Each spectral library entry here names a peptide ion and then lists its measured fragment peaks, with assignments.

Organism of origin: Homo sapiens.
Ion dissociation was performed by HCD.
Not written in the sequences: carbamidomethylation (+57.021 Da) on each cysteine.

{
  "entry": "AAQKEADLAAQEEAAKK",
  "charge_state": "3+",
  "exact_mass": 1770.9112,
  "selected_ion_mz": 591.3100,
  "ms2": [[129.103,999,"y(1)-H2O"],[130.086,155,"y(1)-NH3"],[136.076,308],[143.082,246,"b(2)"],[147.113,164,"y(1)"],[155.081,62],[168.901,36],[183.076,52],[185.166,48],[189.088,54],[200.103,159,"int. AQ"],[200.140,49,"int. AK"],[201.124,60,"int. DL-CO"],[217.082,45],[226.119,83],[229.119,57,"int. DL"],[231.098,59,"int. EE-CO"],[240.134,87],[241.082,160,"int. EE-H2O"],[244.130,164],[250.121,35],[251.149,36],[259.093,61,"int. EE"],[264.664,46,"y(5)-H2O++"],[271.141,163,"b(3)"],[271.179,41,"int. AAK"],[275.209,182,"y(2)"],[283.650,35],[312.120,56,"int. EEA-H2O"],[329.180,51,"y(6)-H2O++"],[330.129,50,"int. EEA"],[346.245,80,"y(3)"],[355.160,50],[357.675,93,"b(7)++"],[369.183,89],[371.197,39],[393.707,173,"y(7)-NH3++"],[400.223,71,"int. EAAK"],[402.218,43,"y(7)++"],[414.218,294,"b(8)++"],[417.283,195,"y(4)"],[420.215,67],[423.229,44],[437.735,293,"y(8)++"],[441.163,47],[458.189,42,"int. AQEE"],[463.234,46],[473.256,57,"y(9)++"],[473.749,48],[482.237,50],[491.225,45],[512.202,53],[528.309,45,"y(5)-H2O"],[529.795,46,"y(10)++"],[546.329,306,"y(5)"],[557.299,58],[572.275,45],[574.274,57],[582.299,56,"b(6)-NH3"],[582.799,63],[585.636,54,"parent-NH3+++"],[586.329,71],[599.319,71,"b(6)"],[600.257,55],[628.326,53],[657.358,69,"y(6)-H2O"],[658.329,51],[670.356,46],[675.370,422,"y(6)"],[714.345,785,"b(7)"],[737.363,200],[747.352,52],[751.395,161,"y(14)++"],[756.391,59],[785.409,88,"y(7)-H2O"],[786.402,370,"y(7)-NH3"],[803.426,453,"y(7)"],[804.439,55],[806.922,70,"y(15)-NH3++"],[810.417,44],[827.428,609,"b(8)"],[850.944,55,"y(16)++"],[857.432,47,"y(8)-NH3"],[874.462,680,"y(8)"],[880.455,49,"b(9)-H2O"],[881.435,55,"b(9)-NH3"],[898.468,362,"b(9)"],[945.500,230,"y(9)"],[969.495,137,"b(10)"]]
}
How sure: fairly confident, 90%

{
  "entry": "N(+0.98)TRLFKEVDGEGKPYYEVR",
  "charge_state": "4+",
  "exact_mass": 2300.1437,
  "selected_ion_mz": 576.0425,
  "ms2": [[111.792,12],[111.799,19],[120.081,15,"immonium F"],[129.102,329],[136.076,17,"immonium Y"],[169.097,16],[175.119,57,"y(1)"],[183.113,61],[186.124,157,"int. GK"],[187.071,15,"int. GE"],[195.112,13],[201.124,29],[213.992,70],[216.063,11],[221.085,64],[233.128,86,"int. PY-CO"],[239.095,104],[255.019,99],[255.989,12],[260.483,14],[261.123,30,"int. PY"],[268.978,19],[273.030,80],[274.015,12],[274.187,236,"y(2)"],[276.168,13,"int. FK"],[281.051,18],[284.009,113],[284.086,16,"int. DGE-H2O"],[285.009,161],[288.042,18],[291.121,14],[297.029,19],[297.154,17],[299.062,91],[302.098,14,"int. DGE"],[306.991,12],[313.024,63],[315.038,17],[335.147,20],[335.205,17],[355.070,999],[361.124,17],[373.182,29,"b(3)"],[381.219,59,"b(6)++"],[403.232,24,"y(3)"],[413.709,152,"y(6)++"],[431.252,20],[436.735,98,"b(7)-H2O++"],[445.740,97,"b(7)++"],[454.978,64],[455.965,21],[468.253,18,"b(4)-H2O"],[478.976,18],[481.277,24],[486.272,31,"b(4)"],[496.993,73],[506.767,20],[543.781,24,"b(9)-H2O++"],[566.293,204,"y(4)"],[571.537,25,"parent-H2O++++"],[587.339,17],[599.301,75,"y(10)++"],[605.341,20,"a(5)"],[615.325,85,"b(5)-H2O"],[633.336,87,"b(5)"],[639.944,16],[650.359,31],[656.809,93,"y(11)++"],[658.303,15],[706.349,62,"y(12)++"],[729.355,150,"y(5)"],[738.369,18],[744.417,25],[761.430,128,"b(6)"],[826.410,497,"y(6)"],[1104.571,22,"b(9)"]]
}
How sure: confident, 99%

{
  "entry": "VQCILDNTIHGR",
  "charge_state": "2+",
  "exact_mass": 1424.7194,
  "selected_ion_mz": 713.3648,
  "ms2": [[101.071,43,"immonium Q"],[110.071,189,"immonium H"],[112.087,44,"immonium R-NH3"],[117.102,453],[120.081,461],[129.102,257],[130.086,156],[133.043,132,"immonium C(cam)"],[136.076,142],[143.118,46],[147.113,110],[155.081,46],[158.092,96,"y(1)-NH3"],[159.091,120],[170.059,45],[175.119,515,"y(1)"],[183.113,49],[185.092,159],[185.128,266],[185.164,44],[189.135,110],[194.081,49],[197.128,105,"int. TI-H2O"],[200.139,51,"a(2)"],[211.107,324,"b(2)-NH3"],[211.144,107],[213.086,500],[215.139,61,"int. TI"],[228.134,999,"b(2)"],[232.140,477,"y(2)"],[233.164,442],[235.120,46],[246.126,261,"int. CI-CO"],[249.122,97],[261.160,161],[268.164,59],[272.172,43],[274.121,110,"int. CI"],[277.118,47],[278.114,47],[284.196,54],[289.096,46,"int. QC"],[297.155,350],[300.118,462],[301.152,47],[306.160,115],[311.171,48],[337.187,45],[369.199,374,"y(3)"],[385.155,96],[388.164,610,"b(3)"],[408.225,58],[410.239,107],[433.704,219],[448.218,103],[468.212,187],[477.217,98],[481.313,170],[482.285,127,"y(4)"],[498.340,44],[502.237,43],[574.257,60],[583.250,221],[583.338,48],[583.763,119],[584.318,199],[584.807,56],[597.317,51],[599.799,98,"y(10)++"],[654.828,132,"y(11)-H2O++"],[655.323,196,"y(11)-NH3++"],[669.336,115],[681.344,55],[688.387,112],[696.330,54],[697.371,610,"y(6)"],[704.351,349],[715.397,91],[716.360,91],[769.349,191],[772.432,116],[785.408,51],[812.399,597,"y(7)"],[866.397,689],[908.454,55,"y(8)-NH3"],[925.481,925,"y(8)"],[953.430,386],[1000.569,43],[1038.572,353,"y(9)"],[1068.462,209],[1070.540,120],[1071.581,151],[1092.521,51],[1142.645,47],[1165.512,392],[1167.564,52],[1181.567,144,"y(10)-NH3"],[1198.598,797,"y(10)"],[1200.587,152],[1309.642,49]]
}
How sure: confident, 99%

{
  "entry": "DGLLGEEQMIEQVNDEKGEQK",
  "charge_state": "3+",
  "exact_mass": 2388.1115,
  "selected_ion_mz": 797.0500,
  "ms2": [[129.066,22],[129.103,49,"y(1)-H2O"],[130.087,18,"y(1)-NH3"],[136.076,49],[143.118,19,"int. GL-CO"],[147.113,24,"y(1)"],[171.114,47,"int. GL"],[173.056,111,"b(2)"],[187.072,66,"int. GE"],[199.181,56,"int. LL-CO"],[213.088,17],[217.137,19,"int. MI-CO"],[227.175,16,"int. LL"],[240.099,97,"int. EQ-H2O"],[240.134,41],[241.082,23],[241.119,43],[243.132,17,"int. IE"],[245.132,23,"int. MI"],[257.161,33,"y(2)-H2O"],[258.110,99,"int. EQ"],[258.146,383,"a(3)"],[275.172,98,"y(2)"],[286.141,999,"b(3)"],[300.157,47,"int. LGE"],[315.132,22,"int. GEQ"],[316.114,98,"int. GEE"],[333.139,21],[343.161,20],[368.156,21],[369.141,43,"int. EEQ-H2O"],[371.139,59,"int. EQM-H2O"],[387.153,39,"int. EEQ"],[389.150,40,"int. EQM"],[399.224,60,"b(4)"],[428.253,46,"a(5)"],[429.199,44,"int. LGEE"],[444.175,42,"int. GEEQ"],[456.241,60,"b(5)"],[461.237,186,"y(4)"],[474.228,17,"y(8)++"],[484.221,20],[499.216,64],[502.234,48,"int. EQMI"],[533.308,42],[558.192,20],[575.217,106],[579.279,38,"y(10)-NH3++"],[586.250,19],[587.790,23,"y(10)++"],[589.333,100,"y(5)"],[612.300,20],[613.278,20],[631.272,20],[643.303,54,"y(11)-H2O++"],[652.315,89,"y(11)++"],[671.276,22],[688.297,93],[702.342,79],[708.852,90,"y(12)++"],[718.374,138,"y(6)"],[774.377,163,"y(13)++"],[790.402,43],[801.359,20],[817.347,24],[829.397,49,"y(14)-H2O++"],[829.894,88,"y(14)-NH3++"],[833.401,92,"y(7)"],[838.398,81,"y(14)++"],[838.899,91,"y(14)++ 13C"],[893.909,81],[902.925,187,"y(15)++"],[930.422,51,"y(8)-NH3"],[935.978,39],[947.443,284,"y(8)"],[958.947,34],[967.444,131,"y(16)++"],[968.463,19],[978.446,37],[986.953,76,"y(17)-H2O++"],[987.448,164,"y(17)-NH3++"],[995.959,972,"y(17)++"],[1029.474,40],[1043.988,51,"y(18)-NH3++"],[1046.512,199,"y(9)"],[1052.503,324,"y(18)++"],[1058.486,17],[1156.575,20],[1157.532,88],[1174.569,146,"y(10)"],[1273.548,18],[1285.613,68,"y(11)-H2O"],[1286.594,65,"y(11)-NH3"],[1303.616,361,"y(11)"],[1399.682,22,"y(12)-NH3"],[1402.610,17],[1416.699,146,"y(12)"],[1530.701,17,"y(13)-NH3"],[1547.729,62,"y(13)"],[1717.746,37]]
}
How sure: confident, 99%

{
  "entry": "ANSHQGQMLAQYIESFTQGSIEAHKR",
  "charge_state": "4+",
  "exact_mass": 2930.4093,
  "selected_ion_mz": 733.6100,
  "ms2": [[111.568,69],[111.574,33],[119.049,64],[120.081,243,"immonium F"],[129.102,60],[130.016,26],[130.488,24],[136.076,999,"immonium Y"],[136.085,64],[147.721,32],[151.551,31],[175.119,204,"y(1)"],[185.129,39,"int. LA"],[186.088,50,"b(2)"],[186.738,32],[199.070,38],[200.102,44,"int. AQ"],[207.113,553,"int. SF-CO"],[212.103,44],[215.139,53,"int. IE-CO"],[224.103,40],[229.083,61],[235.107,230,"int. SF"],[243.136,39,"int. IE"],[245.129,37,"a(3)"],[249.160,76],[256.144,107],[284.007,49],[284.138,195],[292.130,49,"int. QY"],[303.213,41,"y(2)"],[306.145,66],[312.117,104],[313.025,381],[322.173,70],[327.130,221],[330.129,106],[334.100,50],[341.180,45],[352.109,66],[359.148,104],[424.186,64],[440.174,91],[440.271,91,"y(3)"],[449.742,63],[458.187,82],[480.263,63],[481.253,183],[504.765,163,"y(9)-NH3++"],[511.241,49],[511.313,262,"y(4)"],[514.725,53],[554.797,56,"y(10)-H2O++"],[563.803,212,"y(10)++"],[580.246,77],[585.241,51],[605.312,53],[621.252,169],[628.297,51],[637.337,75,"y(11)++"],[640.354,258,"y(5)"],[641.346,53],[667.250,71],[672.324,65],[680.851,303,"y(12)++"],[723.305,63,"b(7)"],[727.365,54],[727.867,60],[736.363,183,"y(13)-H2O++"],[736.867,197,"y(13)-NH3++"],[745.375,448,"y(13)++"],[753.447,62,"y(6)"],[754.287,58],[801.914,147,"y(14)++"],[864.445,184],[875.468,52],[883.461,75,"y(15)++"],[883.939,94],[897.499,334,"y(8)"],[910.377,70],[911.385,80],[925.397,68],[939.478,80],[961.500,611],[1025.554,196,"y(9)"],[1028.451,82],[1037.621,65],[1039.504,53],[1126.596,167,"y(10)"],[1361.686,67],[1387.677,83],[2458.364,60]]
}
How sure: confident, 98%